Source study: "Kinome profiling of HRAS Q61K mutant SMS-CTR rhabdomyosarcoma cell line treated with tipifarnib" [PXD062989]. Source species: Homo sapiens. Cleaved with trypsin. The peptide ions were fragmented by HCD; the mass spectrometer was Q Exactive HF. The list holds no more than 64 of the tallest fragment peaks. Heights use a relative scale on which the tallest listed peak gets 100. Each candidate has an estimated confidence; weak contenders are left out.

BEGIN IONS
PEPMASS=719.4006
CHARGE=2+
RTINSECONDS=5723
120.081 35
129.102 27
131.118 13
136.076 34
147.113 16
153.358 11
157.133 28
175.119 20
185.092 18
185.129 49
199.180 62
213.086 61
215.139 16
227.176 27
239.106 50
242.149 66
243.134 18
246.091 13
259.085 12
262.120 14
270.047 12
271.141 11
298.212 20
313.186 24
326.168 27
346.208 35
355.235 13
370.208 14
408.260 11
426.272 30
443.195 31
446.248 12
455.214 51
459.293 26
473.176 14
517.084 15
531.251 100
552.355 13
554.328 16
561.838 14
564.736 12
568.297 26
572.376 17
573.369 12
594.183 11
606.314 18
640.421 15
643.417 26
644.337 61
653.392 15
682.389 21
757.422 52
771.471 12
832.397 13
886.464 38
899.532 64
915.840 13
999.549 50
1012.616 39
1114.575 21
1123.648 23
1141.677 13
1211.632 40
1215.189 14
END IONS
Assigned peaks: 175.12 -> y1 +R, 531.25 -> y5, 644.34 -> y6 +L, 757.42 -> y7 +I, 886.46 -> y8 +E, 999.55 -> y9 +L, 1114.58 -> y10 +D, 1211.63 -> y11 +P, 606.31 -> y11++, 227.18 -> b2 +LL, 370.21 -> y7-H2O++, 199.18 -> a2, 455.21 -> int(PDLE), 568.30 -> int(PDLEI)
Proposed peptides:
1. LLPDLEILPSGDR, probability 99%
PTMs: none
Elemental formula: C64H108N16O21
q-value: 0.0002
Protein match: Multidrug resistance-associated protein 1 (ABCC1, P33527)
Location: 746-758
Species: Homo sapiens
Neutral mass: 1436.787 Da